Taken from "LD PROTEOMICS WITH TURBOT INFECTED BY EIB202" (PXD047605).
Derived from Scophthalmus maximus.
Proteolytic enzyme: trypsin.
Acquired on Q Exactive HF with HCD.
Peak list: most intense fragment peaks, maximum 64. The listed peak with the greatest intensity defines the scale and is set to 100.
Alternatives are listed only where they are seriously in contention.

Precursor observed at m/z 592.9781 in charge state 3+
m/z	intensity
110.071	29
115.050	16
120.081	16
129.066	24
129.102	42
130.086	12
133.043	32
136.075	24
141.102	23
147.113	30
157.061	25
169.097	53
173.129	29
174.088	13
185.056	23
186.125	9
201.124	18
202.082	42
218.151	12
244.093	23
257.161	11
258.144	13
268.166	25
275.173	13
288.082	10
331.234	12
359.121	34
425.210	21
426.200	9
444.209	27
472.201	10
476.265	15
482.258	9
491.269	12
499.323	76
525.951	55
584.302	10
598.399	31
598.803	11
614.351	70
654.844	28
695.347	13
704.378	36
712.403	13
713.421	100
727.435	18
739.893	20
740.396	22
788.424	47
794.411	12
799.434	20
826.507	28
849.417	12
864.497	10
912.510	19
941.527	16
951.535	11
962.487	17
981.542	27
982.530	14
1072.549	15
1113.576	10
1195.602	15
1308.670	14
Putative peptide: SNPAVLEDSHLPLEQK [very high, 99%]
Modifications: none | Chemical formula: C77H125N21O27 | Share of listed intensity explained: 41% | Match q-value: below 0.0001 | Precursor neutral mass: 1775.912 Da | Order not fixed by the main ion series: S1-N2, E7-D8, P12-E14
Fragment assignments: {"110.071": "Imm-H", "129.102": "y1-18", "130.086": "y1-17", "147.113": "y1", "174.088": "a2", "185.056": "b2-17", "202.082": "b2", "257.161": "y2-18", "258.144": "y2-17", "268.166": "int. PAV", "275.173": "y2", "476.265": "y8^2+", "525.951": "y14^3+", "614.351": "y5", "654.844": "y11^2+", "704.378": "y12^2+", "727.435": "y6", "739.893": "y13^2+", "740.396": "y13^2+ isotope", "788.424": "y14^2+", "864.497": "y7", "951.535": "y8", "1195.602": "y10", "1308.670": "y11"}